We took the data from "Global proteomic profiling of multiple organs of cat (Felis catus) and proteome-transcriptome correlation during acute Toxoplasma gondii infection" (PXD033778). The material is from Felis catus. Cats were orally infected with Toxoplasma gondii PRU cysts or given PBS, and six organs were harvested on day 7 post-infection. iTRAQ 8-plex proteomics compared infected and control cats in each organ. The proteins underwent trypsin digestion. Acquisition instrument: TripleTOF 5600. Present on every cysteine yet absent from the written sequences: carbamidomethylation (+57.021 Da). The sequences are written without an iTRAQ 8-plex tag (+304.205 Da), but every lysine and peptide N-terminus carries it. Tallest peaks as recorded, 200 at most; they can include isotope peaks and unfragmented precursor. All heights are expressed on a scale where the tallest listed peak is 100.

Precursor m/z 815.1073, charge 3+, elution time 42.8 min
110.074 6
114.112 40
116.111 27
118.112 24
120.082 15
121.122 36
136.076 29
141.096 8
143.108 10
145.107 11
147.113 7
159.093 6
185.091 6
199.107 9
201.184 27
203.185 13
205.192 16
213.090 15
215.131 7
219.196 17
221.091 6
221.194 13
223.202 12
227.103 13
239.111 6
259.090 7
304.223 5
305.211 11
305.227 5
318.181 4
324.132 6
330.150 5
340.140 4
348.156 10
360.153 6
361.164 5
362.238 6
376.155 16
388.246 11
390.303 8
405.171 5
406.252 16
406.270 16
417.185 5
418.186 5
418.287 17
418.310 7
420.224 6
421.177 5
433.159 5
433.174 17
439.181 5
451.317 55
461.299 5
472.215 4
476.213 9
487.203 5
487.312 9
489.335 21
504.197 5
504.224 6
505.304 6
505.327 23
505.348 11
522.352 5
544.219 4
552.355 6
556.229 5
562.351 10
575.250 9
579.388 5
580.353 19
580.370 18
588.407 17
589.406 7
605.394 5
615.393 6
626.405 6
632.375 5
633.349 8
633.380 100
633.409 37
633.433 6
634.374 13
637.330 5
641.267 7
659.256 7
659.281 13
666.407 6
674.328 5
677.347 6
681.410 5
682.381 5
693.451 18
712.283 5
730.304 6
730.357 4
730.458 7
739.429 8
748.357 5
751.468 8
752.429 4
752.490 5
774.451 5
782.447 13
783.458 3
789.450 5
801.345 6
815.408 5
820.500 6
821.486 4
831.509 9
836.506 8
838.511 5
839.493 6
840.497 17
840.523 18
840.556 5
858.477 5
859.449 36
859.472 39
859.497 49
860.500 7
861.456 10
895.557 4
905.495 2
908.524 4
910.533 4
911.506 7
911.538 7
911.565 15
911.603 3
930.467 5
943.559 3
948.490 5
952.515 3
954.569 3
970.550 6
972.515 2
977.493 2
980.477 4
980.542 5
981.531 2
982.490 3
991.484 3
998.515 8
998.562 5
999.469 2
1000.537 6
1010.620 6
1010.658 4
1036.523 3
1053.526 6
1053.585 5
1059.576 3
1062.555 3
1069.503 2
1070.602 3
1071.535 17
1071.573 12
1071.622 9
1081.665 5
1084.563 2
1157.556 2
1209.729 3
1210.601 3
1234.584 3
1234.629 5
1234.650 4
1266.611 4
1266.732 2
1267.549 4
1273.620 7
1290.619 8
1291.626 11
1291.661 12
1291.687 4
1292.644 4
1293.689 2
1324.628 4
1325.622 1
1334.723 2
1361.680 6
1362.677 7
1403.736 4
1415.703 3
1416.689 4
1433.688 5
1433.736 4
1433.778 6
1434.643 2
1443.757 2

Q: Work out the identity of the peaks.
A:
mz,ion
114.112,tag reporter
116.111,tag reporter
118.112,tag reporter
121.122,tag reporter
136.076,imm(Y)
305.211,cleaved tag
318.181,VAF internal
406.252,b1
439.181,PEPD internal
451.317,y1
487.312,b2-H2O
505.327,b2
562.351,y2-H2O
580.353,y2
605.394,a3
633.380,b3
693.451,y3
840.523,y4
859.472,b5
911.538,y5
1010.620,y6
1071.573,b7
1081.665,y7
1209.729,y9
1234.629,b8
1273.620,b9-H2O
1291.661,b9
1362.677,b10
1415.703,b11-H2O
1416.689,b11-NH3
1433.736,b11

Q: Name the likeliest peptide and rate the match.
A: TVQPEPDYGAAVAFLEK (prob. 99%)

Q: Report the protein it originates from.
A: N-acyl-aliphatic-L-amino acid amidohydrolase (GFUS, A0ABI8A0W7), residues 74 to 90.